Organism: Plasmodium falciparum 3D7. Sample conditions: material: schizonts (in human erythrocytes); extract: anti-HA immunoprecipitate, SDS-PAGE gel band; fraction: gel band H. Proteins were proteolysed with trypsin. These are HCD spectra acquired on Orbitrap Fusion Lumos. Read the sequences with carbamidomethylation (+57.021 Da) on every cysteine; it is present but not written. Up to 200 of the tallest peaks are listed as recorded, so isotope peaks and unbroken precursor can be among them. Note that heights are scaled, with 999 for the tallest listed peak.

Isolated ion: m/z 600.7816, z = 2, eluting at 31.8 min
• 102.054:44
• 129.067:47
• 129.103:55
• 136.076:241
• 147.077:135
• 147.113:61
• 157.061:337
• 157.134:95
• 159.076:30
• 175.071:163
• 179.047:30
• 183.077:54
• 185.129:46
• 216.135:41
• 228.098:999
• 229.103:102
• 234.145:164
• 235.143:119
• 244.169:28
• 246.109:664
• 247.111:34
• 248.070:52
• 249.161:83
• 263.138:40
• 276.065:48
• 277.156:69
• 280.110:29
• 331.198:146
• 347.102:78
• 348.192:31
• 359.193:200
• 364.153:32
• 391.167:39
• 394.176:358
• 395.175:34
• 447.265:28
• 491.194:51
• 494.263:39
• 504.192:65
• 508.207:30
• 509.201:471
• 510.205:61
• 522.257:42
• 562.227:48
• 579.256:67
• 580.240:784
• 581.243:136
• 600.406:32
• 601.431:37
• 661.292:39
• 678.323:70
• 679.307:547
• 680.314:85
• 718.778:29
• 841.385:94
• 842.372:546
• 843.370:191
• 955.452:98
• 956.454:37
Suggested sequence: SSALYVAN(+0.98)CSK (99%)
PTMs: deamidation on N8; Formula: C50H81N13O19S; Explained intensity: 91%; Protein: Serine-repeat antigen protein 6 (SERA6, Q9TY96); Position in protein: 667-677; Species: Plasmodium falciparum; Neutral mass: 1199.549 Da; Order not shown by the fragments: none
Fragment ions: y1 147.113 | y2 234.145 | y3 394.176 | y4 509.201 | y5 580.240 | y6 679.307 | y7 842.372 | y8 955.452 | b2 175.071 | b3 246.109 | b4 359.193 | b5 522.257 | y1-H2O 129.103 | y2-H2O 216.135 | y4-H2O 491.194 | y5-H2O 562.227 | y6-H2O 661.292 | b2-H2O 157.061 | b3-H2O 228.098 | a2 147.077 | a4 331.198 | a5 494.263 | AL-CO internal 157.134 | SA internal 159.076 | AL internal 185.129 | YV-CO internal 235.143 | CS internal 248.070 | LY-CO internal 249.161 | YV internal 263.138 | N(+0.98)C internal 276.065 | LY internal 277.156 | AN(+0.98)C internal 347.102 | ALY internal 348.192 | imm Y 136.076 | b3-H2O isotope 229.103 | b3 isotope 247.111 | y4 isotope 510.205 | y5 isotope 581.243 | y6 isotope 680.314 | y7 isotope 843.370 | y8 isotope 956.454